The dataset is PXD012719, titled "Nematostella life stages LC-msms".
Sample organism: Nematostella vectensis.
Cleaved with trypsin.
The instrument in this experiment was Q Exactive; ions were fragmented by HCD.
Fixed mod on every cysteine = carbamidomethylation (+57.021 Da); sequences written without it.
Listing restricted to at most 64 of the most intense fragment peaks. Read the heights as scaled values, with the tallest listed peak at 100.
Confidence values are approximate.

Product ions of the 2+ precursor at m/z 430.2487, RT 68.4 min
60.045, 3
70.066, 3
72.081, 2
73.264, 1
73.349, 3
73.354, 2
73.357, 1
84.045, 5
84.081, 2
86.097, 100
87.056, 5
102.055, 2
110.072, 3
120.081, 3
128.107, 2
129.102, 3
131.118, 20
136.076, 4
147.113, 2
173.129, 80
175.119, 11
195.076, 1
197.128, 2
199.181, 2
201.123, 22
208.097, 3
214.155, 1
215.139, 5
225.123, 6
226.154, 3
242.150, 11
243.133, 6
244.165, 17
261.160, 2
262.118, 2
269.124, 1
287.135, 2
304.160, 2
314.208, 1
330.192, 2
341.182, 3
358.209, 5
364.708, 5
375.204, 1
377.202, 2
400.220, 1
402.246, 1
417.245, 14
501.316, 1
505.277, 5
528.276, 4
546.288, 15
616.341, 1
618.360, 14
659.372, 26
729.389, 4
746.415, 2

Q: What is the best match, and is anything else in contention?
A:
  SLLEIER (very likely)

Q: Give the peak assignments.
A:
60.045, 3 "a1"
70.066, 3 "unassigned"
72.081, 2 "unassigned"
73.264, 1 "unassigned"
73.349, 3 "unassigned"
73.354, 2 "unassigned"
73.357, 1 "unassigned"
84.045, 5 "immonium E-H2O"
84.081, 2 "unassigned"
86.097, 100 "immonium L/I"
87.056, 5 "unassigned"
102.055, 2 "immonium E"
110.072, 3 "unassigned"
120.081, 3 "unassigned"
128.107, 2 "unassigned"
129.102, 3 "unassigned"
131.118, 20 "unassigned"
136.076, 4 "unassigned"
147.113, 2 "unassigned"
173.129, 80 "a2"
175.119, 11 "y1"
195.076, 1 "unassigned"
197.128, 2 "unassigned"
199.181, 2 "unassigned"
201.123, 22 "b2"
208.097, 3 "unassigned"
214.155, 1 "unassigned"
215.139, 5 "LE-CO internal"
225.123, 6 "LE-H2O internal"
226.154, 3 "unassigned"
242.150, 11 "unassigned"
243.133, 6 "LE internal"
244.165, 17 "unassigned"
261.160, 2 "unassigned"
262.118, 2 "unassigned"
269.124, 1 "unassigned"
287.135, 2 "y2-NH3"
304.160, 2 "y2"
314.208, 1 "b3"
330.192, 2 "y5++"
341.182, 3 "unassigned"
358.209, 5 "unassigned"
364.708, 5 "unassigned"
375.204, 1 "unassigned"
377.202, 2 "unassigned"
400.220, 1 "y3-NH3"
402.246, 1 "unassigned"
417.245, 14 "y3"
501.316, 1 "unassigned"
505.277, 5 "unassigned"
528.276, 4 "y4-H2O"
546.288, 15 "y4"
616.341, 1 "unassigned"
618.360, 14 "unassigned"
659.372, 26 "y5"
729.389, 4 "unassigned"
746.415, 2 "unassigned"

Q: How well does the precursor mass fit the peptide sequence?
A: Since the calculated m/z is 430.2478, the error works out to +2.1 ppm.

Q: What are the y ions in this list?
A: y1, y2, y3, y4 and y5.

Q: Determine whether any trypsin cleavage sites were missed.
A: None.